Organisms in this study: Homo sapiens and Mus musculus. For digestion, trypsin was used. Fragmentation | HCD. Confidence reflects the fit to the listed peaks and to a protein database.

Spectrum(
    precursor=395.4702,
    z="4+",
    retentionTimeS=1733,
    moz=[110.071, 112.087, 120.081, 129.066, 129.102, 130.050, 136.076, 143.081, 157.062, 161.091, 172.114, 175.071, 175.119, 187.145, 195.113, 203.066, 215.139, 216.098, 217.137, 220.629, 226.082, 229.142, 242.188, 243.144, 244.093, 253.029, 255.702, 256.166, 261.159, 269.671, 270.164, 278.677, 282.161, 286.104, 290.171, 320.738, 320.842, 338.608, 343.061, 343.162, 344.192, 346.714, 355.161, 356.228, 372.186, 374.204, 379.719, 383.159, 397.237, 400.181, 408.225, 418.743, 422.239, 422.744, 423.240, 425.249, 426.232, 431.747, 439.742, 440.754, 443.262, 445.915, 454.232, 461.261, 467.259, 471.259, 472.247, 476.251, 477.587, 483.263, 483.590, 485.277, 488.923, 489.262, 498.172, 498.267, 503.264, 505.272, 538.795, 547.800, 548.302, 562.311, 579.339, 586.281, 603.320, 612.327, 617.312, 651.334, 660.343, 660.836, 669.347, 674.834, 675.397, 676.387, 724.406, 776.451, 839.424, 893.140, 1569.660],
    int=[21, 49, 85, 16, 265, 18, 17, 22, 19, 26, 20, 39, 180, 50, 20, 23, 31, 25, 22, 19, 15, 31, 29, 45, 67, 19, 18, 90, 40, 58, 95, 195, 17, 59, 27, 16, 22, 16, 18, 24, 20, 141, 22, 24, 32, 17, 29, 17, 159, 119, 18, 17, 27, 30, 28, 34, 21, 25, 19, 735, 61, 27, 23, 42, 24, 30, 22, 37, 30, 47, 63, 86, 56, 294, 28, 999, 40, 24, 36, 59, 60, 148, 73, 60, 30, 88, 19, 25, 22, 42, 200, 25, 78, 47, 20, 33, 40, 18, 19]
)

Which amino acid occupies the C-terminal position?
Arginine (R)

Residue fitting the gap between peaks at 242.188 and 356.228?
The difference is 114.040, which corresponds to asparagine (N), residue mass 114.043.

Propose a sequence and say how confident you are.
IKNEVDSTLTFRR
Est. probability: 99%

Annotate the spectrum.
{"175.119": "y1", "579.339": "y4", "290.171": "y4++", "346.714": "y5++", "397.237": "y6++", "440.754": "y7++", "498.267": "y8++", "547.800": "y9++", "612.327": "y10++", "669.347": "y11++", "489.262": "y12+++", "242.188": "b2", "356.228": "b3", "485.277": "b4", "461.261": "y3-NH3", "562.311": "y4-NH3", "675.397": "y5-NH3", "776.451": "y6-NH3", "431.747": "y7-H2O++", "538.795": "y9-H2O++", "603.320": "y10-H2O++", "660.343": "y11-H2O++", "660.836": "y11-NH3++", "467.259": "b4-H2O", "175.071": "int. DS-CO", "187.145": "int. TL-CO", "203.066": "int. DS", "215.139": "int. TL", "216.098": "int. NE-CO", "226.082": "int. NE-H2O", "243.144": "int. KN", "244.093": "int. NE", "343.162": "int. NEV", "372.186": "int. KNE", "471.259": "int. KNEV", "112.087": "Imm-R-NH3", "120.081": "Imm-F", "548.302": "y9++ M+1"}

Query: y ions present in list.
y1, y4, y5, y6, y7, y8, y9, y10, y11 and y12.

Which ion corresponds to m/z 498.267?
You are looking at y8++ at m/z 498.267, which corresponds to the last 8 residues (DSTLTFRR), charge 2+.

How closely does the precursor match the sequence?
Since the calculated m/z is 395.4704, the error works out to -0.5 ppm.

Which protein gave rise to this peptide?
Succinate dehydrogenase [ubiquinone] iron-sulfur subunit, mitochondrial (SDHB, P21912, Homo sapiens), residues 79 to 91; it is shared, with other genes numbering 1.